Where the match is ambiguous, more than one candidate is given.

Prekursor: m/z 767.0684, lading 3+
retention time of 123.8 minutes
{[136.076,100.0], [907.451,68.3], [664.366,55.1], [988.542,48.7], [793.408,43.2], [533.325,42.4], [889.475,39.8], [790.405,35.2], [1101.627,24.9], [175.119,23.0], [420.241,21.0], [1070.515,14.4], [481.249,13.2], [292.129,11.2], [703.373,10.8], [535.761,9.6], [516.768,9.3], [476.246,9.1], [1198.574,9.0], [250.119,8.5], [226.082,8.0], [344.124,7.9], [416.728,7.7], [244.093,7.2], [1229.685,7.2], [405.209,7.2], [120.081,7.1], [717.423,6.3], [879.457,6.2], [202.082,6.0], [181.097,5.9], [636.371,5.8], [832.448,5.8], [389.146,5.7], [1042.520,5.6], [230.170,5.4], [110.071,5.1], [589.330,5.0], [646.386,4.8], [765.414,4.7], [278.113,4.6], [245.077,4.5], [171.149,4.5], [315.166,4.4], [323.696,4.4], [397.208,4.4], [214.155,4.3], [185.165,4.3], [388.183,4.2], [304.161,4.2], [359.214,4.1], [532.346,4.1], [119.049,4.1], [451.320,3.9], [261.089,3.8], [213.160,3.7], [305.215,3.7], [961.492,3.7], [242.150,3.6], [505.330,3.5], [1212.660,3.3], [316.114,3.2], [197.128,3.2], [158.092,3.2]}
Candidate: [TMTpro]-DLMENYQIVVSNLATER
Confidence: very strong, 99%
Next best: none
Modified residues: a TMTpro tag on the N-terminus; Molecular formula: C93[13C]7H164N24[15N]2O33S; Error: -0.7 ppm; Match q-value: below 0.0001; From protein: Unconventional myosin-IXb (MYO9B, Q13459); Species: Homo sapiens
Matched peaks: 136.076 imm Y, 158.092 y1-NH3, 175.119 y1, 185.165 IV-CO internal, 202.082 SN internal, 213.160 IV internal, 214.155 QI-CO internal, 226.082 EN-H2O internal, 242.150 QI internal, 244.093 EN internal, 250.119 NY-CO internal, 261.089 ME internal, 278.113 NY internal, 292.129 YQ internal, 304.161 y2, 305.215 whole tag, 315.166 SNL internal, 388.183 y3-NH3, 405.209 y3, 420.241 b1, 476.246 y4, 505.330 a2, 533.325 b2, 589.330 y5, 636.371 a3, 664.366 b3, 703.373 y6, 765.414 a4, 790.405 y7, 793.408 b4, 879.457 a5, 889.475 y8, 907.451 b5, 988.542 y9, 1042.520 a6, 1070.515 b6, 1101.627 y10, 1198.574 b7, 1212.660 y11-NH3, 1229.685 y11

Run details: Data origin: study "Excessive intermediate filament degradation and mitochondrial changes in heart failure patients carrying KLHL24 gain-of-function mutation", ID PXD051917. organism=Homo sapiens. Cleavage enzyme: trypsin. MS instrument: Orbitrap Exploris 480 | fragmentation: HCD.